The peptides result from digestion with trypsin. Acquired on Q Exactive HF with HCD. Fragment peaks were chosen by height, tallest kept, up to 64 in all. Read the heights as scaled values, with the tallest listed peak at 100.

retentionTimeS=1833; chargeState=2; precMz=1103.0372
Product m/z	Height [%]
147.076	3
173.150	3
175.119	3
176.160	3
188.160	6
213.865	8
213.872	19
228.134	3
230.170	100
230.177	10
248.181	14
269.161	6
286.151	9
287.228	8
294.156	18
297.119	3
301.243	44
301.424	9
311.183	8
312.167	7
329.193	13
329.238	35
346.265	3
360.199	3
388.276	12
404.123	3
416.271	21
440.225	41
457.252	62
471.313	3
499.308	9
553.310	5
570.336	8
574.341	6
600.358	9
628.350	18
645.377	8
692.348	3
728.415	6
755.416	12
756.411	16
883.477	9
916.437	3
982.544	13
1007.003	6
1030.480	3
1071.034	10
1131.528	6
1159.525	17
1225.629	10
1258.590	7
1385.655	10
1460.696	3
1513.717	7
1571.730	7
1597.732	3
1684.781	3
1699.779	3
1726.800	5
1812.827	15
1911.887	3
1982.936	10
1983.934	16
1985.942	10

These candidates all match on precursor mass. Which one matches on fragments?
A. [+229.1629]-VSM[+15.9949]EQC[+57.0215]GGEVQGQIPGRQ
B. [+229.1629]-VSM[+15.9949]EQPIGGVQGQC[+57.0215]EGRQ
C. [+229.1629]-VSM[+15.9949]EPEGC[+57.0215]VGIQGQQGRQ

A fits best. Number of matched b and y ions: 13 for A, 7 for B and 6 for C.

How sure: 99%
Fragment assignments: 147.076 = y1, 360.199 = y3, 457.252 = y4, 570.336 = y5, 755.416 = y7, 883.477 = y8, 982.544 = y9, 1225.629 = y12, 1385.655 = y13, 1513.717 = y14, 329.238 = b1, 416.271 = b2, 692.348 = b4, 286.151 = y2-NH3, 440.225 = y4-NH3, 553.310 = y5-NH3, 1812.827 = y17-CH4SO, 499.308 = b3-CH4SO, 628.350 = b4-CH4SO, 756.411 = b5-CH4SO, 916.437 = b6-CH4SO, 1030.480 = b8-CH4SO, 1159.525 = b9-CH4SO, 1258.590 = b10-CH4SO, 1571.730 = b13-CH4SO, 301.243 = a1, 388.276 = a2, 1071.034 = precursor-CH4SO++, 228.134 = internal-VQ, 311.183 = internal-PGR, 404.123 = internal-C[+57.0215]GGE, 230.170 = intact tag